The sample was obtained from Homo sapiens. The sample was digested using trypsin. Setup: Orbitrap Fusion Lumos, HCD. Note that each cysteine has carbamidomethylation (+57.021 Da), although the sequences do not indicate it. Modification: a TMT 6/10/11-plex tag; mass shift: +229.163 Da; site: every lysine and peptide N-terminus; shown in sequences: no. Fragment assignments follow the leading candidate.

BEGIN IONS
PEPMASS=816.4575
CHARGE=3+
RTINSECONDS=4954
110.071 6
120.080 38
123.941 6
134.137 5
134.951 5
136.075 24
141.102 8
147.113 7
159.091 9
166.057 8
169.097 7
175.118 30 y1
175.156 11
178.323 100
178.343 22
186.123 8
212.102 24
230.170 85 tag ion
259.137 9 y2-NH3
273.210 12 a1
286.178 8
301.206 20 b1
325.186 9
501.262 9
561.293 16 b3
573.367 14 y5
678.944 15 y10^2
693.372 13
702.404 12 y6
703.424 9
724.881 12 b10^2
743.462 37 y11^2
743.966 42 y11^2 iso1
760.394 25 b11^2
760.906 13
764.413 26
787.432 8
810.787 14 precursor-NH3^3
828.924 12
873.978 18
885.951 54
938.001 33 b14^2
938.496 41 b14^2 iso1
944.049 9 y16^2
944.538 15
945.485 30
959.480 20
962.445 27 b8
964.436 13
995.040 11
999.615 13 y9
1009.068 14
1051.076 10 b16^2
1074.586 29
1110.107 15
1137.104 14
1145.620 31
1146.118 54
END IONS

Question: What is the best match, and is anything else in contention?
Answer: AMEGAGTDEKALIEILATR (confident)

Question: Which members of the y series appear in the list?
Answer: y1, y5, y6, y9, y10, y11 and y16.

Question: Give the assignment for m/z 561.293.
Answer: The signal at m/z 561.293 corresponds to b3, namely the first 3 residues (AME), charge 1+.